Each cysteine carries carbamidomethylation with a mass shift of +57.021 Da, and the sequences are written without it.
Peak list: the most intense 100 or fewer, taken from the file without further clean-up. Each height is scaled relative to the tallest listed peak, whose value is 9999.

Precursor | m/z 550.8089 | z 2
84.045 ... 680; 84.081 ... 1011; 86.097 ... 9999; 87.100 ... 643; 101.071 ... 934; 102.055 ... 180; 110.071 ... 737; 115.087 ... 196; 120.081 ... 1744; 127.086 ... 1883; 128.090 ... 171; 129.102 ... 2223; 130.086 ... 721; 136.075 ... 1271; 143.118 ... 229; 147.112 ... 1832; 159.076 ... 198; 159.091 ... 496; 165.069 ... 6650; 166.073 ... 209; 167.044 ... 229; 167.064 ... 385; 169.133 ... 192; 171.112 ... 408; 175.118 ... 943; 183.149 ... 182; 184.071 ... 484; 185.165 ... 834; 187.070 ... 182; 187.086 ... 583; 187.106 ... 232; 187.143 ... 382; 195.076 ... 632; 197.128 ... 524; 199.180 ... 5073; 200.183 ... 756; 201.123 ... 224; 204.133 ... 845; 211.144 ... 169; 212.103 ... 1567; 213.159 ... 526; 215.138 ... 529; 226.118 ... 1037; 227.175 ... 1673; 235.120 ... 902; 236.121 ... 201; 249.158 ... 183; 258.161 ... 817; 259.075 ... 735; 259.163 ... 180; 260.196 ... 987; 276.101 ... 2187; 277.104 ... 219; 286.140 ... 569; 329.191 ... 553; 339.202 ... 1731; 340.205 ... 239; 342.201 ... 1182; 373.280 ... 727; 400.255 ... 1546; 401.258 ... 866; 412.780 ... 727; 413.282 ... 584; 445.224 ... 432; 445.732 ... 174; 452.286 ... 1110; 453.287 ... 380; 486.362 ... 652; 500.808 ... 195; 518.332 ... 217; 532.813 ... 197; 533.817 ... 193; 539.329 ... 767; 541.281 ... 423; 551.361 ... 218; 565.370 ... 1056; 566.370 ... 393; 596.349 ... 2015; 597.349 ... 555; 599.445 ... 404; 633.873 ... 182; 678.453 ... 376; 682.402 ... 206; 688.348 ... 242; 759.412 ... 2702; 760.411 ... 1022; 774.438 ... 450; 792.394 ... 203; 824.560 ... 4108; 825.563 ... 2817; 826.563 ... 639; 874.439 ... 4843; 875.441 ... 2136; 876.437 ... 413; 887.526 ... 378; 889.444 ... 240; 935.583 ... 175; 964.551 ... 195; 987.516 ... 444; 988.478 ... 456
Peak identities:
- immonium L/I, 86.097
- a2, 199.180
- y8, 874.439
- y7, 759.412
- y8 iso1, 875.441
- y6, 596.349
- b2, 227.175
- immonium Y, 136.075
- b3, 342.201
- y7 iso1, 760.411
- y1, 175.118
- y5, 539.329
- a2 iso1, 200.183
- immonium L/I iso1, 87.100
- y6 iso1, 597.349
- y3, 329.191
- y9, 987.516
- y8 iso2, 876.437
Candidate sequences:
1. LLDYGPIGPR (confident, 99%)
Calculated mass: 1099.6026 Da | Precursor error: +0.6 ppm | Measured neutral mass: 1099.603 Da | Residues whose order the peaks leave open: P6-I7, G8-P9
Probably mixed in: M[Oxidation]QPQIILLK [z=2] - y1 147.112, y2 260.196, b2 276.101, y3 373.280, y4 486.362, y5 599.445, y7 824.560

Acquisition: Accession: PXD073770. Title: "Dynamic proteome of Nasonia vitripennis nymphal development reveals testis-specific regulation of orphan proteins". Taxonomy: Nasonia vitripennis. Proteolysis was carried out with trypsin. Instrument of acquisition: Q Exactive HF.